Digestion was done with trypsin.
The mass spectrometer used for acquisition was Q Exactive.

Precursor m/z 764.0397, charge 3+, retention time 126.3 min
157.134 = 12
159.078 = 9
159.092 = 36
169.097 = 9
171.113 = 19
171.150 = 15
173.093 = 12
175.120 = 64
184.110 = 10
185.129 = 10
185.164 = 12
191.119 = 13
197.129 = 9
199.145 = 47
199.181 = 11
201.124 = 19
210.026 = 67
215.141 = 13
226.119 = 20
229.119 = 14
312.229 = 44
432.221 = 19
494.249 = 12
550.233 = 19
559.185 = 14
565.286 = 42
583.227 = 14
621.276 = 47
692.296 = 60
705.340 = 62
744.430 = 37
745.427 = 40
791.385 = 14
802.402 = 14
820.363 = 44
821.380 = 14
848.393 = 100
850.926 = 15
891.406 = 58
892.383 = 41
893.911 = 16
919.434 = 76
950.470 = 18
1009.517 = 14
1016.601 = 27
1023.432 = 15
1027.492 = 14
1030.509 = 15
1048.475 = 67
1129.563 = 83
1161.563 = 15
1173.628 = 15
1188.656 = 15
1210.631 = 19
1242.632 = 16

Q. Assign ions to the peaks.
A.
internal AI-CO 157.134
internal VA 171.113
y1 175.120
internal AI 185.129
b9++ 494.249
y4 550.233
b11++ 565.286
y5 621.276
y6 692.296
y7 791.385
b7 802.402
y8 848.393
y9 919.434
y10 1048.475
b11 1129.563
y11 1161.563
b12 1242.632

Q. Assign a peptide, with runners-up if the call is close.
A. {"MRGPFNVNAAAIEAGVAAMEDR": "near certain, 99%"}

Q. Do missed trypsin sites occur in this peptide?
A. The number of missed sites is 1: after R2.

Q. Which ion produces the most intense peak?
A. At m/z 848.393 the ion is y8, which denotes the last 8 residues (GVAAMEDR), charge 1+.

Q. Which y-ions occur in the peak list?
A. y1, y4, y5, y6, y7, y8, y9, y10 and y11.